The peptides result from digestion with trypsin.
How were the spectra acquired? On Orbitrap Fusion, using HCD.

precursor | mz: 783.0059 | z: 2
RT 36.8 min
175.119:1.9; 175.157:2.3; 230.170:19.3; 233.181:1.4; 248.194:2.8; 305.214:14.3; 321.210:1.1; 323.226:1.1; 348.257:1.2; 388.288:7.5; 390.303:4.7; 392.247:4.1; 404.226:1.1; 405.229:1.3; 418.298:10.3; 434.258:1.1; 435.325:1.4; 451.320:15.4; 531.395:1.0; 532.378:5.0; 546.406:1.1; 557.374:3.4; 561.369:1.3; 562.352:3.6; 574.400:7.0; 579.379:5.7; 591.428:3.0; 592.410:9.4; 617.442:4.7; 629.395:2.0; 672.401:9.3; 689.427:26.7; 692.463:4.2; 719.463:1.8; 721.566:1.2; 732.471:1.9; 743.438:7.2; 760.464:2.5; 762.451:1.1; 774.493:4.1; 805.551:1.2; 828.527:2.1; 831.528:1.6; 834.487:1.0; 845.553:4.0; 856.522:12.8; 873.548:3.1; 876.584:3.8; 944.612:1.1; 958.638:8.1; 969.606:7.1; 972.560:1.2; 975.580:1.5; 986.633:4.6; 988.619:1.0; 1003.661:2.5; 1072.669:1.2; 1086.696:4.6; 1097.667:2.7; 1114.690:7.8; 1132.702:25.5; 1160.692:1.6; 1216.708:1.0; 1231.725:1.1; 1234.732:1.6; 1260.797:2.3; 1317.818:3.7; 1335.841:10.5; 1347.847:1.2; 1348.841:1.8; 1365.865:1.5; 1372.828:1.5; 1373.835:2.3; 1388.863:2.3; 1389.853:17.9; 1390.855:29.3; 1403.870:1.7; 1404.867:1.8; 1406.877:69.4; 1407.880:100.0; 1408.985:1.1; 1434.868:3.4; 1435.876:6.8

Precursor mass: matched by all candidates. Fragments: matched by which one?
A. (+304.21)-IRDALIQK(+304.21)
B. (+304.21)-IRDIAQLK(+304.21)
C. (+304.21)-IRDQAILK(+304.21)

A, that is, (+304.21)-IRDALIQK(+304.21). A count of matched b and y ions gives 12 for A, 8 for B and 6 for C.

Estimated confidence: secure
Matched peaks: 689.427 -> b3, 451.320 -> y1, 305.214 -> intact tag, 856.522 -> b5-NH3, 418.298 -> b1, 672.401 -> b3-NH3, 958.638 -> a6, 1114.690 -> b7, 743.438 -> b4-NH3, 969.606 -> b6-NH3, 574.400 -> b2, 579.379 -> y2, 390.303 -> a1, 986.633 -> b6, 1086.696 -> a7, 692.463 -> y3, 774.493 -> prec-NH3^2, 845.553 -> a5, 876.584 -> y5, 562.352 -> y2-NH3, 557.374 -> b2-NH3, 873.548 -> b5, 1097.667 -> b7-NH3, 760.464 -> b4, 732.471 -> a4, 561.369 -> y2-H2O, 805.551 -> y4, 546.406 -> a2